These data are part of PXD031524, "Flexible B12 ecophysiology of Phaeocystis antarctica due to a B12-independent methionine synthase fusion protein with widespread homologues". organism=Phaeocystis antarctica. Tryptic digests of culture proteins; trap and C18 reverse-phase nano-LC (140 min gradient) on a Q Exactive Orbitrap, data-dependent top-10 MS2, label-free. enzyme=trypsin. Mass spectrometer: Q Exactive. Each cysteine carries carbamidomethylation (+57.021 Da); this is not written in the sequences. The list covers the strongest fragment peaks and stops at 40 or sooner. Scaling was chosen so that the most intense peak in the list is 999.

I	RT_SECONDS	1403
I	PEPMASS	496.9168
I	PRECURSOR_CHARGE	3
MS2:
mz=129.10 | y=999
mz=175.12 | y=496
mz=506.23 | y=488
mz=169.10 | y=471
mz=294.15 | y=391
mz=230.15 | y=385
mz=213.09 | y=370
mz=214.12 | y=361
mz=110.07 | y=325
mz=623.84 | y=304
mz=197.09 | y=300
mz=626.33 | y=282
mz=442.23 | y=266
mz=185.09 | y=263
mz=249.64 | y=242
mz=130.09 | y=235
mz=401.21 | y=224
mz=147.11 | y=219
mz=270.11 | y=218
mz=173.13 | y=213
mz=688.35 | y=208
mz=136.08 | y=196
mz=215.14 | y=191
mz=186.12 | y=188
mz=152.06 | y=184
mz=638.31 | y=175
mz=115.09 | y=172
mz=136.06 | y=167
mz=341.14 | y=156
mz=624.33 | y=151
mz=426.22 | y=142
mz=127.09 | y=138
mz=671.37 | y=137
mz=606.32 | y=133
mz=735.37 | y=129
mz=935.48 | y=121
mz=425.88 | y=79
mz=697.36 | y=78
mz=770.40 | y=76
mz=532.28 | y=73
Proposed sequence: VNPDGASLTKPDM[Oxidation]K [almost certain]
Mods: oxidation on M13; Precursor mass error: -0.3 ppm; Taxon: Phaeocystis antarctica; Measured neutral mass: 1487.729 Da; Order not shown by the fragments: V1-N2, P3-D4, G5-A6, S7-L8, T9-K10, P11-D12
Interpreted peaks:
129.10,y1-H2O
506.23,y4
294.15,y2
230.15,y2-CH4SO
214.12,b2
197.09,b2-NH3
442.23,y4-CH4SO
130.09,y1-NH3
147.11,y1
270.11,PDG internal
186.12,a2
638.31,y12(2+)
341.14,PDGA internal
671.37,y6-CH4SO
606.32,y12-CH4SO(2+)
735.37,y6
935.48,y8
425.88,y12(3+)
532.28,y10(2+)